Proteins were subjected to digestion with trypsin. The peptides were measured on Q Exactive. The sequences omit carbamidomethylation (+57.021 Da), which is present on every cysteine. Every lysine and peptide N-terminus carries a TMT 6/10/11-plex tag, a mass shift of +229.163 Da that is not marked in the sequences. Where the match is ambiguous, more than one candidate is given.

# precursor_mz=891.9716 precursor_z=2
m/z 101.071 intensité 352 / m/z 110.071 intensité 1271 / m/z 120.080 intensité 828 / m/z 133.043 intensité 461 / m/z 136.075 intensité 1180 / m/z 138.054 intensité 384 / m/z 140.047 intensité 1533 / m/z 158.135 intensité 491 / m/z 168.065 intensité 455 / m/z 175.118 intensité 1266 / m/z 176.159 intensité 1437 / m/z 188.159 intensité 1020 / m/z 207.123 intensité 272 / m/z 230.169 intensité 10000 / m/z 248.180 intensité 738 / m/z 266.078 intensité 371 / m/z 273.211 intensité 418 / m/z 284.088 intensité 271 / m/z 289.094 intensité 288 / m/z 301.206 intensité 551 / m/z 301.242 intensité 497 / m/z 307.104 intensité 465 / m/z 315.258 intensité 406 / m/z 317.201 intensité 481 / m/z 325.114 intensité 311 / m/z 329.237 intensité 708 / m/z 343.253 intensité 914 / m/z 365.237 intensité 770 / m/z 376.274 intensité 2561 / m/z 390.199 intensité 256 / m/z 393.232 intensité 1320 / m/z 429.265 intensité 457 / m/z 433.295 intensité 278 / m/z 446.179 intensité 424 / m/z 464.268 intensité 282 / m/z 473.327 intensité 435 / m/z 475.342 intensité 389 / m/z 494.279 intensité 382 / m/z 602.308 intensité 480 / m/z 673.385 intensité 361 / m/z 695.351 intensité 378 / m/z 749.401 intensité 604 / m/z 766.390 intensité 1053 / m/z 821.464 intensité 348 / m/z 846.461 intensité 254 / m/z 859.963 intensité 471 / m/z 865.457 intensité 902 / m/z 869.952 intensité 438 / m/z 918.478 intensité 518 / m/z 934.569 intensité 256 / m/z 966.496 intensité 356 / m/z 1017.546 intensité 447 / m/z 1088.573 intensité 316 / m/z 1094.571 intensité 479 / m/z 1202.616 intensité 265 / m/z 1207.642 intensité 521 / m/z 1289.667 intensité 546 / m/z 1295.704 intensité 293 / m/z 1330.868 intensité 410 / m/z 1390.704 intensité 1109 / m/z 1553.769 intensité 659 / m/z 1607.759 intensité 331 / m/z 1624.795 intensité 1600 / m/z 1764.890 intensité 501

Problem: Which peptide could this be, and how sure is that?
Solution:
  YTSNAVTQLLCQR, confident, 99%

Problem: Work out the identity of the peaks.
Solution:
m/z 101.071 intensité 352 [imm Q] / m/z 110.071 intensité 1271 [unknown] / m/z 120.080 intensité 828 [unknown] / m/z 133.043 intensité 461 [imm C(cam)] / m/z 136.075 intensité 1180 [imm Y] / m/z 138.054 intensité 384 [unknown] / m/z 140.047 intensité 1533 [unknown] / m/z 158.135 intensité 491 [unknown] / m/z 168.065 intensité 455 [unknown] / m/z 175.118 intensité 1266 [y(1)] / m/z 176.159 intensité 1437 [unknown] / m/z 188.159 intensité 1020 [unknown] / m/z 207.123 intensité 272 [unknown] / m/z 230.169 intensité 10000 [intact tag] / m/z 248.180 intensité 738 [unknown] / m/z 266.078 intensité 371 [unknown] / m/z 273.211 intensité 418 [unknown] / m/z 284.088 intensité 271 [unknown] / m/z 289.094 intensité 288 [unknown] / m/z 301.206 intensité 551 [unknown] / m/z 301.242 intensité 497 [unknown] / m/z 307.104 intensité 465 [unknown] / m/z 315.258 intensité 406 [unknown] / m/z 317.201 intensité 481 [unknown] / m/z 325.114 intensité 311 [unknown] / m/z 329.237 intensité 708 [unknown] / m/z 343.253 intensité 914 [unknown] / m/z 365.237 intensité 770 [a(1)] / m/z 376.274 intensité 2561 [unknown] / m/z 390.199 intensité 256 [unknown] / m/z 393.232 intensité 1320 [b(1)] / m/z 429.265 intensité 457 [unknown] / m/z 433.295 intensité 278 [unknown] / m/z 446.179 intensité 424 [y(3)-NH3] / m/z 464.268 intensité 282 [unknown] / m/z 473.327 intensité 435 [unknown] / m/z 475.342 intensité 389 [unknown] / m/z 494.279 intensité 382 [b(2)] / m/z 602.308 intensité 480 [unknown] / m/z 673.385 intensité 361 [unknown] / m/z 695.351 intensité 378 [b(4)] / m/z 749.401 intensité 604 [unknown] / m/z 766.390 intensité 1053 [b(5)] / m/z 821.464 intensité 348 [unknown] / m/z 846.461 intensité 254 [unknown] / m/z 859.963 intensité 471 [unknown] / m/z 865.457 intensité 902 [b(6)] / m/z 869.952 intensité 438 [unknown] / m/z 918.478 intensité 518 [y(7)] / m/z 934.569 intensité 256 [unknown] / m/z 966.496 intensité 356 [b(7)] / m/z 1017.546 intensité 447 [y(8)] / m/z 1088.573 intensité 316 [y(9)] / m/z 1094.571 intensité 479 [b(8)] / m/z 1202.616 intensité 265 [y(10)] / m/z 1207.642 intensité 521 [b(9)] / m/z 1289.667 intensité 546 [y(11)] / m/z 1295.704 intensité 293 [unknown] / m/z 1330.868 intensité 410 [unknown] / m/z 1390.704 intensité 1109 [y(12)] / m/z 1553.769 intensité 659 [unknown] / m/z 1607.759 intensité 331 [unknown] / m/z 1624.795 intensité 1600 [unknown] / m/z 1764.890 intensité 501 [unknown]

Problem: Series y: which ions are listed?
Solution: y1, y7, y8, y9, y10, y11 and y12.

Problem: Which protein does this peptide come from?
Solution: E3 ubiquitin-protein ligase listerin (NEMVEDRAFT_v1g200094, A7RPD8), residues 23 to 35.

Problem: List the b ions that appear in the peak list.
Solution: b1, b2, b4, b5, b6, b7, b8 and b9.

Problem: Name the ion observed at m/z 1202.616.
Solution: The ion y(10) accounts for m/z 1202.616: the last 10 residues (NAVTQLLCQR), charge 1+.